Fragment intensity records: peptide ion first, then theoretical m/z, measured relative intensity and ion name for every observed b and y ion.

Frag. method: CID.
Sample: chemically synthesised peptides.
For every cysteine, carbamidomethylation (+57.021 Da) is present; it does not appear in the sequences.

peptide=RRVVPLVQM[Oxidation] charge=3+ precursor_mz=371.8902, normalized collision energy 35
(157.108 0.1) [b2++]  (166.053 13.9) [y1]
(256.177 0.4) [b4++]  (294.112 4.7) [y2]
(304.703 0.1) [b5++]  (313.210 0.1) [b2]
(361.245 4.1) [b6++]  (393.180 0.5) [y3]
(410.779 41.0) [b7++]  (474.809 100.0) [b8++]
(479.281 0.1) [y8++]  (506.264 0.1) [y4]
(511.346 0.1) [b4]  (603.317 0.1) [y5]
(721.483 0.1) [b6]  (820.552 0.1) [b7]

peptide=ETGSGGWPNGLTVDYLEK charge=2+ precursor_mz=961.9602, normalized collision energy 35
(276.155 0.5) [y2]  (375.151 0.5) [b4]
(389.239 4.4) [y3]  (432.173 0.7) [b5]
(489.194 1.6) [b6]  (519.279 0.4) [y9++]
(552.303 10.0) [y4]  (624.827 1.8) [y11++]
(667.330 18.0) [y5]  (675.273 32.0) [b7]
(717.867 9.3) [y12++]  (746.378 1.9) [y13++]
(766.398 9.4) [y6]  (772.326 2.0) [b8]
(774.888 4.2) [y14++]  (818.404 3.6) [y15++]
(846.915 12.2) [y16++]  (867.446 25.5) [y7]
(886.369 2.7) [b9]  (897.439 0.9) [y17++]
(980.530 5.7) [y8]  (1037.551 18.5) [y9]
(1056.474 3.7) [b11]  (1151.594 4.7) [y10]
(1157.522 1.3) [b12]  (1248.647 100.0) [y11]
(1256.591 2.9) [b13]  (1371.618 3.9) [b14]
(1434.726 4.0) [y12]  (1491.748 2.5) [y13]
(1534.681 0.9) [b15]  (1548.769 2.8) [y14]
(1647.765 0.6) [b16]  (1692.823 0.3) [y16]
(1776.807 1.3) [b17]

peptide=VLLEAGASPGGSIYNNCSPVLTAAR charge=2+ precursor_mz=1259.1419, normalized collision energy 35
(418.241 7.2) [y4]  (455.286 0.6) [b4]
(526.324 1.8) [b5]  (531.325 10.5) [y5]
(583.345 2.6) [b6]  (630.393 0.7) [y6]
(654.382 7.5) [b7]  (683.333 0.4) [y12++]
(727.446 24.3) [y7]  (741.414 12.4) [b8]
(783.391 0.2) [y14++]  (811.901 0.6) [y15++]
(814.478 17.0) [y8]  (838.467 1.1) [b9]
(840.412 0.5) [y16++]  (888.939 11.1) [y17++]
(895.488 1.5) [b10]  (932.455 10.1) [y18++]
(952.510 2.9) [b11]  (967.973 2.7) [y19++]
(974.509 13.9) [y9]  (1032.002 19.3) [y21++]
(1039.542 2.8) [b12]  (1088.552 19.2) [y10]
(1096.524 9.0) [y22++]  (1152.626 11.0) [b13]
(1153.066 11.0) [y23++]  (1202.595 23.8) [y11]
(1209.608 0.6) [y24++]  (1315.689 5.7) [b14]
(1365.658 35.9) [y12]  (1429.732 4.8) [b15]
(1478.742 8.5) [y13]  (1543.775 3.6) [b16]
(1565.774 6.8) [y14]  (1622.796 6.3) [y15]
(1679.817 4.9) [y16]  (1703.806 4.6) [b17]
(1776.870 100.0) [y17]  (1790.838 6.0) [b18]
(1863.902 26.2) [y18]  (1887.891 0.5) [b19]
(1934.939 3.3) [y19]  (1986.959 4.7) [b20]
(1991.960 7.0) [y20]

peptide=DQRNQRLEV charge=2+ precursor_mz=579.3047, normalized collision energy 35
(244.093 2.0) [b2]  (247.129 0.7) [y2]
(360.213 1.2) [y3]  (379.711 0.1) [y6++]
(399.702 4.4) [b6++]  (400.194 13.0) [b3]
(456.244 4.8) [b7++]  (457.762 2.4) [y7++]
(514.237 74.5) [b4]  (516.314 2.5) [y4]
(521.791 100.0) [y8++]  (642.295 1.9) [b5]
(644.373 4.0) [y5]  (758.416 3.7) [y6]
(798.397 0.8) [b6]  (911.481 0.4) [b7]
(914.517 1.9) [y7]  (1042.575 0.1) [y8]

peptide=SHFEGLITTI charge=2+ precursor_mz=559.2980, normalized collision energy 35
(225.098 1.8) [b2]  (233.150 26.4) [y2]
(334.197 38.3) [y3]  (336.161 0.3) [b6++]
(372.167 1.2) [b3]  (392.703 2.1) [b7++]
(443.227 5.2) [b8++]  (447.281 23.3) [y4]
(493.751 26.6) [b9++]  (501.209 3.8) [b4]
(560.365 0.1) [y5]  (617.387 2.1) [y6]
(671.315 43.2) [b6]  (746.429 0.7) [y7]
(784.399 100.0) [b7]  (885.446 45.7) [b8]
(893.498 1.0) [y8]  (986.494 14.7) [b9]
(1030.557 0.1) [y9]

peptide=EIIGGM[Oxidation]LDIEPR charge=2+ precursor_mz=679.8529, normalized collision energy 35
(243.134 5.4) [b2]  (272.172 33.1) [y2]
(356.218 2.8) [b3]  (401.214 43.0) [y3]
(413.239 1.5) [b4]  (445.226 1.0) [y7++]
(470.261 2.3) [b5]  (473.737 2.7) [y8++]
(502.247 6.5) [y9++]  (514.298 10.9) [y4]
(558.790 100.0) [y10++]  (615.332 7.1) [y11++]
(617.296 4.3) [b6]  (629.325 19.7) [y5]
(730.380 3.2) [b7]  (742.409 16.3) [y6]
(845.407 13.7) [b8]  (889.445 11.1) [y7]
(946.466 12.9) [y8]  (958.491 18.0) [b9]
(1003.488 50.8) [y9]  (1087.534 18.3) [b10]
(1116.572 10.8) [y10]  (1184.587 1.3) [b11]
(1229.656 0.1) [y11]

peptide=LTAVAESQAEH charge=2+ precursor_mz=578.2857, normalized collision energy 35
(156.077 0.1) [y1]  (215.139 9.5) [b2]
(285.119 3.4) [y2]  (286.127 8.1) [y5++]
(286.176 8.1) [b3]  (350.648 0.1) [y6++]
(356.156 13.8) [y3]  (385.245 21.1) [b4]
(386.167 5.0) [y7++]  (435.701 1.2) [y8++]
(456.282 15.1) [b5]  (484.215 9.9) [y4]
(521.744 4.1) [y10++]  (571.247 3.6) [y5]
(585.324 11.2) [b6]  (672.356 4.6) [b7]
(700.290 57.8) [y6]  (771.327 100.0) [y7]
(800.415 8.3) [b8]  (870.395 28.9) [y8]
(871.452 13.5) [b9]  (941.432 46.6) [y9]
(1000.495 4.1) [b10]  (1042.480 2.7) [y10]